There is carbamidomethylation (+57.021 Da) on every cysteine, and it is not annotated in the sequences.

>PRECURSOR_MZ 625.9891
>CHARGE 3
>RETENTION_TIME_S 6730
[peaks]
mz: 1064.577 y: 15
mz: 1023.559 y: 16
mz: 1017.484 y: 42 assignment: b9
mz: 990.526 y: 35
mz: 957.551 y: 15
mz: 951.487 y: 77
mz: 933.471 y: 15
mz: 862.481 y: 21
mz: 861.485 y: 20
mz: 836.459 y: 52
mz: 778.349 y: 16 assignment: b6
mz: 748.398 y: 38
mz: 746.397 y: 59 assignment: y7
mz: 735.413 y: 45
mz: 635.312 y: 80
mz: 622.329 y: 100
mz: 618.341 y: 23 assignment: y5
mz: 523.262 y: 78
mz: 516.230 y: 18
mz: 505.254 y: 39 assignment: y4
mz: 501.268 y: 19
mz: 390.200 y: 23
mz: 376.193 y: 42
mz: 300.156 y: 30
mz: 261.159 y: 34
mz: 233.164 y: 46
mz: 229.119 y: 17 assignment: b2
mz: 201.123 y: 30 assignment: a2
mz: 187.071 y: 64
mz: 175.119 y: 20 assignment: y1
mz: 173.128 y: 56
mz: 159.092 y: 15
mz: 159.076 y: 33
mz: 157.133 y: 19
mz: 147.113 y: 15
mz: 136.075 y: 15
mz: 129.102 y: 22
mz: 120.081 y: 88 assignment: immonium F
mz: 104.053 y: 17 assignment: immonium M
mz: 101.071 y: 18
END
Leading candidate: IDRFDMPAAIGALGLCR (prob. 0.90)
PTMs: only the fixed ones
Chemical formula: C81H134N24O23S2
Intensity explained: 25%
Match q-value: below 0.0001
Measured neutral mass: 1874.945 Da
Probable co-eluting peptide: DALDTLVFGGSR (2+), giving 187.071 b2, 300.156 b3, 376.193 y4, 516.230 b5, 523.262 y5, 622.329 y6, 735.413 y7, 836.459 y8, 951.487 y9, 1064.577 y10

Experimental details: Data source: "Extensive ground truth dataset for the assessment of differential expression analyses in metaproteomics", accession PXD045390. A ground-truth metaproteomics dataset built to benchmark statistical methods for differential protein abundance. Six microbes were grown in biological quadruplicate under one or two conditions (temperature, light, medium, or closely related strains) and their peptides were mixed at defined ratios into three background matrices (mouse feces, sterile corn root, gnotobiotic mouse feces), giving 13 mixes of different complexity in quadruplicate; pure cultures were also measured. Enzyme: trypsin. Fragmentation: HCD; instrument: Orbitrap Exploris 480.